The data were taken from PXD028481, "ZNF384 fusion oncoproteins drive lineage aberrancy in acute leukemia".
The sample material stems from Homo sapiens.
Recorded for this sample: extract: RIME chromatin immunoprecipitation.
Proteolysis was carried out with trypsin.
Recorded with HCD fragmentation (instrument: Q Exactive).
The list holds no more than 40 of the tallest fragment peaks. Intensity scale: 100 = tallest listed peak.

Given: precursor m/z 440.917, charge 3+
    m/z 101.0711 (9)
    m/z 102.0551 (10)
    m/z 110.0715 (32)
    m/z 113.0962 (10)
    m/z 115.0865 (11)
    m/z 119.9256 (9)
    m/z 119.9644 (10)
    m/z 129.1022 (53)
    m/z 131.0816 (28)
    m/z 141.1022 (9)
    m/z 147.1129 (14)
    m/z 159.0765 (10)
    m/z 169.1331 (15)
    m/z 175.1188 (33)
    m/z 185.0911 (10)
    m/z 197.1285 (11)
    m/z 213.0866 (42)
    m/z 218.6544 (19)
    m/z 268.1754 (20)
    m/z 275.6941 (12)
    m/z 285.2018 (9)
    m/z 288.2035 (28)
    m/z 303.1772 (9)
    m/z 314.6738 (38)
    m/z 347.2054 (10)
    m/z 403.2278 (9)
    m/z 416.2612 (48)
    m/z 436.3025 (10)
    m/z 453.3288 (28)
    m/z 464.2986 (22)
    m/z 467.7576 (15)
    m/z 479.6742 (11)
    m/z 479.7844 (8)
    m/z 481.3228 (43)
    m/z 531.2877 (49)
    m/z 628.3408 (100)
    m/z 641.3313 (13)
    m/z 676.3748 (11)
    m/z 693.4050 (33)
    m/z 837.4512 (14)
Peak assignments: 175.1188 = y1; 303.1772 = y2; 416.2612 = y3; 531.2877 = y4; 628.3408 = y5; 314.6738 = y5++; 285.2018 = b2; 481.3228 = b4; 693.4050 = b6; 347.2054 = b6++; 268.1754 = b2-NH3; 464.2986 = b4-NH3; 676.3748 = b6-NH3; 453.3288 = a4; 169.1331 = internal-PV-CO; 185.0911 = internal-PD-CO; 197.1285 = internal-PV; 213.0866 = internal-PD; 101.0711 = imm. Q
Rank 1: KRPVPDPDLQR
Est. probability: 99%
Calculated monoisotopic mass: 1319.7310 Da
Matched intensity: 62%
Cleavages seen: 7 of 10
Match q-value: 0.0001
Measured neutral mass: 1319.729 Da